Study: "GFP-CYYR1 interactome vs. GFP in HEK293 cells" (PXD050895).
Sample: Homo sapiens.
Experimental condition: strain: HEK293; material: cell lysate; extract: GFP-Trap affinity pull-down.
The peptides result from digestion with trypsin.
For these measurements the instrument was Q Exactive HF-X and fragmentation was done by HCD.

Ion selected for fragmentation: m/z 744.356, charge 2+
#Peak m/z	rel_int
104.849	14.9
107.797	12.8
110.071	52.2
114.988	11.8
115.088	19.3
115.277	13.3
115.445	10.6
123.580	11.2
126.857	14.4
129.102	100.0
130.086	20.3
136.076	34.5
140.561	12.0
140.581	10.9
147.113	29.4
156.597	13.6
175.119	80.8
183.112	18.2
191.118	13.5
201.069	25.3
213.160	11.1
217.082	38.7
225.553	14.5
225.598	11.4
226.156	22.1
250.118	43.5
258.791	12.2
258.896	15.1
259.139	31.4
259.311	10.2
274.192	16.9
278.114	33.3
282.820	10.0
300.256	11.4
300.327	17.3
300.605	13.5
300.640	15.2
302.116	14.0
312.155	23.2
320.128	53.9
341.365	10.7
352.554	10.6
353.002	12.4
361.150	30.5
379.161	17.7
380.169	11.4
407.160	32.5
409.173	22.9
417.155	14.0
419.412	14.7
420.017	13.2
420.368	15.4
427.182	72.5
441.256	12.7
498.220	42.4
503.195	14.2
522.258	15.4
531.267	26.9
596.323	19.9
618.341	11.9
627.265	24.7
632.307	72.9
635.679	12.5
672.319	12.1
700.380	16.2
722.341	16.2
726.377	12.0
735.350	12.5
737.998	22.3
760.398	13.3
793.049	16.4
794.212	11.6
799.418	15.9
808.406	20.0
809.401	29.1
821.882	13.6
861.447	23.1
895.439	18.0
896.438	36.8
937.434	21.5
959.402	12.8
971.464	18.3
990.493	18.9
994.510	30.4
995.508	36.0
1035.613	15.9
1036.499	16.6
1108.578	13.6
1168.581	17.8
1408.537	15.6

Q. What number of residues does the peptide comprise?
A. Number of residues: 14.

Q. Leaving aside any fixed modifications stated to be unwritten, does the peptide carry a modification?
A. Yes. The peptide carries the following: cyclisation to pyroglutamate on the N-terminus.

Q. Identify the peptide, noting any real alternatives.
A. (pyro)-QVTDAETKPKSPCT
How sure: very high, 99%

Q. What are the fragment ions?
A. y3+ +PCT at 320.128; y4+ +S at 407.160; y6+ +PK at 632.307; y7+ +K at 760.398; y8+ +T at 861.447; y9+ +E at 990.493; y10++ +A at 531.267; b3+ +(pyro)-QVT at 312.155; b4+ +D at 427.182; b5+ +A at 498.220; b6+ +E at 627.265; b11+ at 1168.581; y3-H2O+ at 302.116; y10-H2O++ at 522.258; b4-H2O+ at 409.173; a2+ at 183.112; p-H2O++ at 735.350

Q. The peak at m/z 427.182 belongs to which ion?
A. m/z 427.182 is due to b4+, that is, the first 4 residues (QVTD), charge 1+.

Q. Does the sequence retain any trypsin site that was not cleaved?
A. Number missed: 1, directly after K10.